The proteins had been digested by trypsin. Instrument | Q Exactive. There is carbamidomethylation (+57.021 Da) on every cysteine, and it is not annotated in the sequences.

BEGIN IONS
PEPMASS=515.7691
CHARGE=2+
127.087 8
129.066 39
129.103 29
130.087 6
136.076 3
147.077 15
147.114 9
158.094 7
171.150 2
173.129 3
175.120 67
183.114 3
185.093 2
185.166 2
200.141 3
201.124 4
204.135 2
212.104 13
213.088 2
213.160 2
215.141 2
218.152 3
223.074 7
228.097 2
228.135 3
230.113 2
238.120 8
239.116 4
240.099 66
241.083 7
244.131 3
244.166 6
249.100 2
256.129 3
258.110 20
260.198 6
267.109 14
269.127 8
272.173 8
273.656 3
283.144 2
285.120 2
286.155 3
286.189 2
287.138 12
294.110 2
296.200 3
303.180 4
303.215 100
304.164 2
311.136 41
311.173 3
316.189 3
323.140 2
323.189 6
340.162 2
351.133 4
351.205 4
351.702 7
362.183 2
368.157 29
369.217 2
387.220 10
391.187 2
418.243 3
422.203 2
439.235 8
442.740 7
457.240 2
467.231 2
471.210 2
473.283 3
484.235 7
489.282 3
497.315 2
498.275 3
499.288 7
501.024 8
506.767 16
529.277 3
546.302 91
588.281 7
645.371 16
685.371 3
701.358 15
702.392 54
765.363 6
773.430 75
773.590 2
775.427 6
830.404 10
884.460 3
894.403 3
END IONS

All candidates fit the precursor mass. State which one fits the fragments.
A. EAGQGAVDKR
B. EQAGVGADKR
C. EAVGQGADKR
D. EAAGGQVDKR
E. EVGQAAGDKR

It's B: EQAGVGADKR.

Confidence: firm, 99%
Peak labels: y2 (303.215), y5 (546.302), y8 (773.430), y1 (175.120), b2-H2O (240.099), y7 (702.392), b3-H2O (311.136), AG internal (129.066), b4-H2O (368.157), b2 (258.110), parent-H2O(2+) (506.767), y6 (645.371), y8(2+) (387.220), y7(2+) (351.702), y9-NH3(2+) (442.740), b2-NH3 (241.083), y1-NH3 (158.094), y6(2+) (323.189), AGV internal (228.135), y5-NH3 (529.277), y4 (489.282), y9-NH3 (884.460), y3 (418.243), y7-NH3 (685.371), y5(2+) (273.656), DK internal (244.131), b5-H2O (467.231), y2-NH3 (286.189), a2 (230.113)